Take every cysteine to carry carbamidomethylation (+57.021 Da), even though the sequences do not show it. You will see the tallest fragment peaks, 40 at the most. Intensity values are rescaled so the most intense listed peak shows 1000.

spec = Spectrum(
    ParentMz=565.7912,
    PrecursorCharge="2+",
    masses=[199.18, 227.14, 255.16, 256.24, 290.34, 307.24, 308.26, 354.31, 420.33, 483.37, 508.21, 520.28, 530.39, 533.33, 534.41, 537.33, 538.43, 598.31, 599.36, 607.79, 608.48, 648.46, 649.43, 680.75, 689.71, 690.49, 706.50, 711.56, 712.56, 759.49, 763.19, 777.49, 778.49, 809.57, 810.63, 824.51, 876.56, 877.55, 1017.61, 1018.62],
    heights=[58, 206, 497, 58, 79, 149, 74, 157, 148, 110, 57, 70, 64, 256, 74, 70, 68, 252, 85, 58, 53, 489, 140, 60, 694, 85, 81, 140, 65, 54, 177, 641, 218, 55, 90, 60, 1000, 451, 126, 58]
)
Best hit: (+26)-IDVEDILCK
Confidence: 80%
Observed mass: 1129.568 Da
Peak identities: 876.56 = y7+, 777.49 = y6+, 255.16 = b2+, 648.46 = y5+, 877.55 = y7+ iso1, 533.33 = y4+, 598.31 = b5+, 778.49 = y6+ iso1, 227.14 = a2+, 354.31 = b3+, 307.24 = y2+, 420.33 = y3+, 649.43 = y5+ iso1, 711.56 = b6+, 483.37 = b4+, 599.36 = b5+ iso1, 290.34 = y2-NH3+, 534.41 = y4+ iso1, 712.56 = b6+ iso1, 824.51 = b7+, 759.49 = y6-H2O+

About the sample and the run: The sample was sourced from Homo sapiens. enzyme=trypsin. Measurements were performed with LTQ Orbitrap Velos as the instrument. Fragments were measured at unit resolution, so match them within 0.5 m/z.